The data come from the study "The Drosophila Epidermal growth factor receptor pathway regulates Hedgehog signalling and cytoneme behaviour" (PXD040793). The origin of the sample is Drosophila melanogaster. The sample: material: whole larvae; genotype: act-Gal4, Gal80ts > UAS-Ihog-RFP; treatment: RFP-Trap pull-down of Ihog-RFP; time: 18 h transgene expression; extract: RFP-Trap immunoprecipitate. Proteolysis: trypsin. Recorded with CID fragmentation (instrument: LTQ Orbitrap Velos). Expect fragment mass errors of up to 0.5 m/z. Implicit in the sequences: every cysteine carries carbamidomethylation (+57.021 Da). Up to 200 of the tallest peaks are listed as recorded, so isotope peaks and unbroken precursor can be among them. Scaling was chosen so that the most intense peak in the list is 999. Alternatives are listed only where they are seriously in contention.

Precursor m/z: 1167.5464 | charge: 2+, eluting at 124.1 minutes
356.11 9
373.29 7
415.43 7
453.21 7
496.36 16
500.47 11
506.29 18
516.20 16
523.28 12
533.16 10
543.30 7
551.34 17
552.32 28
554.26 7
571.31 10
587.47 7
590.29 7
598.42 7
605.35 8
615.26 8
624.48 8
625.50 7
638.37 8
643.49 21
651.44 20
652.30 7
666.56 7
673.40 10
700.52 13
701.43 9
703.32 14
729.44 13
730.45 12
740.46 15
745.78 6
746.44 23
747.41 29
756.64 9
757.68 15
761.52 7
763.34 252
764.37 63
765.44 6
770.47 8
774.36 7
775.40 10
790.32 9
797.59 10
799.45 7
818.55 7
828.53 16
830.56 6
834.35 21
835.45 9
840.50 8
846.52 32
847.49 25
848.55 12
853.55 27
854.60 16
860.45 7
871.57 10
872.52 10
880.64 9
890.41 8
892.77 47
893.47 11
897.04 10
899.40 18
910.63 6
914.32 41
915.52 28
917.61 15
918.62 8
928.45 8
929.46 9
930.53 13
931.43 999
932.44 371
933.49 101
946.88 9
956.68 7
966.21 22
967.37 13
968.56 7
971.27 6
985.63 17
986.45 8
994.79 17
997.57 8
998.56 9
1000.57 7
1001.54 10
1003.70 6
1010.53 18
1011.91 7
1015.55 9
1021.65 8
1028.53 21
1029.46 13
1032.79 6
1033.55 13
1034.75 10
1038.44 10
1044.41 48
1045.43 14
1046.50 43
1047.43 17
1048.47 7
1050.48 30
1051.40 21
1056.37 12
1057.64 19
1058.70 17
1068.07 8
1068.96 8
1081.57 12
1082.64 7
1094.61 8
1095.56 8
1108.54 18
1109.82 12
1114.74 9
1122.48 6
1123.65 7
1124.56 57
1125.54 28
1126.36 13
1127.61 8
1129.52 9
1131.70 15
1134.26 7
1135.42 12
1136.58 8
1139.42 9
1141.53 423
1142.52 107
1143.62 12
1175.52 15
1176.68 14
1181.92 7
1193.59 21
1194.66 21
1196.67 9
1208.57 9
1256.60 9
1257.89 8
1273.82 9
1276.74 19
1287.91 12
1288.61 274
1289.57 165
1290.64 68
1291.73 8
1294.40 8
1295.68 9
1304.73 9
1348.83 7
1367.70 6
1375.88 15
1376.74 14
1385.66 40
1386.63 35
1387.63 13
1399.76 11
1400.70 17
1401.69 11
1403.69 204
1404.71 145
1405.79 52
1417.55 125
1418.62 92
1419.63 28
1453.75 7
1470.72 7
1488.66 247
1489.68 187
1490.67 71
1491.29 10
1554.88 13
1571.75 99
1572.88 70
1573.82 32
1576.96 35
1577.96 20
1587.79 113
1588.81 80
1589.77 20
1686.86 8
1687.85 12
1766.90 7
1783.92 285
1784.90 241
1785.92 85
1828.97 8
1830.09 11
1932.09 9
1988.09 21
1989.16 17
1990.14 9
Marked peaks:
y6-NH3 746.44
b7 747.41
y6 763.34
y6 M+1 764.37
y7 834.35
y7 M+1 835.45
b8 846.52
y8-NH3 914.32
y8-NH3 M+1 915.52
y8 931.43
y8 M+1 932.44
y17++ 966.21
b10-H2O 1028.53
b10-H2O M+1 1029.46
y9 1044.41
y9 M+1 1045.43
b10 1046.50
b10 M+1 1047.43
y10-NH3 1124.56
y10-NH3 M+1 1125.54
y10 1141.53
y10 M+1 1142.52
b11 1193.59
y11 1288.61
y11 M+1 1289.57
b12 1290.64
b12 M+1 1291.73
b13-H2O 1385.66
b13-H2O M+1 1386.63
b13 1403.69
b13 M+1 1404.71
y12 1417.55
y12 M+1 1418.62
y13 1488.66
y13 M+1 1489.68
b15 1571.75
b15 M+1 1572.88
y14 1587.79
y14 M+1 1588.81
y16 1783.92
y16 M+1 1784.90
y18 1988.09
y18 M+1 1989.16
What it could be:
1. CSVGFPVVAEFPIPAPCGCNR - 0.99
Formula: C102H156N28O29S3
Calculated monoisotopic mass: 2333.0755 Da
Error: +1.2 ppm
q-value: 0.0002
Protein match: Salivary glue protein Sgs-5 (Sgs5, P07701)
Location: 107-127
Species: Drosophila melanogaster
Neutral mass: 2333.078 Da
Residues whose order the peaks leave open: C1-V3, P6-V7, P16-R21